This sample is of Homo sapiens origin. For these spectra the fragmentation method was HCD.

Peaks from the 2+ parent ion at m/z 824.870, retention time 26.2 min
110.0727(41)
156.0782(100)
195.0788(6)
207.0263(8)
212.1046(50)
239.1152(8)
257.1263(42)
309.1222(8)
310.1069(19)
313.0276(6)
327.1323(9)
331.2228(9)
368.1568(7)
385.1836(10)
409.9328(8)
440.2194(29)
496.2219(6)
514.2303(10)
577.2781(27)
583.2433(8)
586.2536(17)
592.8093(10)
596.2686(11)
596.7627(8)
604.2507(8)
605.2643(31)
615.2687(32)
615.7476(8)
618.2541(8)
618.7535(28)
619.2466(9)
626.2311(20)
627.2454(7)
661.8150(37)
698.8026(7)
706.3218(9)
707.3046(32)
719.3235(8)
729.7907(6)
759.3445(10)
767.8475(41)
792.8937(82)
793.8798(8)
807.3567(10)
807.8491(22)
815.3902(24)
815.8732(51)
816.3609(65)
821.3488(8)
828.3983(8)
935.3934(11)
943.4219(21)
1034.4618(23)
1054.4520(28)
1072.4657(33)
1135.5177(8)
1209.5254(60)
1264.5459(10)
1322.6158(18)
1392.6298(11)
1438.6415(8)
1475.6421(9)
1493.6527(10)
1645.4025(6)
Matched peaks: 110.07 -> Imm-H, 156.08 -> y1, 195.08 -> b2-NH3, 212.10 -> b2, 239.12 -> y2-H2O, 257.13 -> y2, 309.12 -> b3-H2O, 310.11 -> b3-NH3, 327.13 -> b3, 368.16 -> y3-NH3, 385.18 -> y3, 440.22 -> b4, 496.22 -> y4-H2O, 514.23 -> y4, 577.28 -> b5, 605.26 -> y10 2+, 661.82 -> y11 2+, 706.32 -> b6, 707.30 -> int PDLHED, 719.32 -> y12 2+, 759.34 -> y13-NH3 2+, 767.85 -> y13 2+, 815.87 -> p-H2O 2+, 816.36 -> p-NH3 2+, 821.35 -> b7, 828.40 -> y7, 935.39 -> b8, 943.42 -> y8, 1034.46 -> b9, 1054.45 -> y9-H2O, 1072.47 -> y9, 1135.52 -> b10, 1209.53 -> y10, 1264.55 -> b11, 1322.62 -> y11, 1392.63 -> b12, 1475.64 -> b13-H2O, 1493.65 -> b13
What it could be:
1) NPDLHEDNVTEQTH (99%)
PTMs: none
Molecular formula: C67H101N21O28
Organism: Homo sapiens
Neutral mass: 1647.725 Da
Residues the ladder does not order: none